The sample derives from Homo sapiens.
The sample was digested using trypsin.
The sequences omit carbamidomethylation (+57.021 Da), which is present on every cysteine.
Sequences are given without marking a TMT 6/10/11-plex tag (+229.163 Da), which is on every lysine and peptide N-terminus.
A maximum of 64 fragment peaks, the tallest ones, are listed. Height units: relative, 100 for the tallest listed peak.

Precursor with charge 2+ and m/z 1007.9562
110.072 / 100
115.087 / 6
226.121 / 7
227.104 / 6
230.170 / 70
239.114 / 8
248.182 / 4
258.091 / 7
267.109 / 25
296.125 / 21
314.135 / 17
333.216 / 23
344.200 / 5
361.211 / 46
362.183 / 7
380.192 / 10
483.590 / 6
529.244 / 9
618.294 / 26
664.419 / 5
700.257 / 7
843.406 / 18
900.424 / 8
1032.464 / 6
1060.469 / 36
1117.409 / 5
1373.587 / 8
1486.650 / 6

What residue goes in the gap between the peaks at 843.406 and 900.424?
Here the gap is 57.018, a match for glycine (G) with its residue mass of 57.021.

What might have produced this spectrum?
MPCPQGCPESLHELM
Assignment confidence: 0.99
Could also be: n/a

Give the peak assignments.
110.072: imm(H), 227.104: internal PE, 230.170: whole tag, 239.114: internal HE-CO, 258.091: internal PC, 267.109: internal HE, 296.125: internal PES-H2O, 314.135: internal PES, 333.216: a1, 361.211: b1, 362.183: internal LHE-H2O, 380.192: internal LHE, 529.244: y4, 618.294: b3, 700.257: internal PCPQGC, 843.406: b5, 900.424: b6, 1373.587: b10

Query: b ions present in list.
b1, b3, b5, b6 and b10.

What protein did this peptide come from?
Tyrosine-protein kinase Yes (YES1, P07947), residues 491 to 505.

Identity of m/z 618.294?
Peak m/z 618.294 -> b3: the first 3 residues (MPC), charge 1+.